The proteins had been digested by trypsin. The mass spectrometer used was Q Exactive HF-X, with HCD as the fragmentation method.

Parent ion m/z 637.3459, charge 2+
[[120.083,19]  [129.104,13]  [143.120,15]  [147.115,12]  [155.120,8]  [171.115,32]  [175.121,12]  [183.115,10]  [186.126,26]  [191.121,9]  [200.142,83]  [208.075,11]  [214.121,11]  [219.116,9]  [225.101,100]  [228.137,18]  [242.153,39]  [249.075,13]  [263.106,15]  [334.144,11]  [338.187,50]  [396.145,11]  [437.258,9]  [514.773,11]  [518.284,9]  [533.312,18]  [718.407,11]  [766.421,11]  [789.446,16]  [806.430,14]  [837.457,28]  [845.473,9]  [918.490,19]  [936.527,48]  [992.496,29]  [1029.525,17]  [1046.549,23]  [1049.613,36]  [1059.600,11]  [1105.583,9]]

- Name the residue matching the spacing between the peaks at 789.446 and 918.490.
  Difference 129.044, in line with glutamate (E) (residue mass 129.043).

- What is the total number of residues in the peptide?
  Residue count: 11.

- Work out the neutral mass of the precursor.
  Applying (m/z − 1.00728) × 2 yields 1272.677 Da.

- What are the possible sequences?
  NIQEASIEELK
Chance of being right: 0.99

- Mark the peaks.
  147.115 = y1+ +K, 518.284 = y4+ +EEL, 718.407 = y6+ +SI, 789.446 = y7+ +A, 918.490 = y8+ +E, 1046.549 = y9+ +Q, 228.137 = b2+ +NI, 129.104 = y1-H2O+, 1029.525 = y9-NH3+, 514.773 = y9-H2O++, 338.187 = b3-H2O+, 200.142 = a2+
Probably mixed in: SHIVAITFTER/2 at m/z 637.36, with 175.121 = y1+, 225.101 = b2+, 437.258 = b4+, 766.421 = y6+, 837.457 = y7+, 936.527 = y8+, 1049.613 = y9+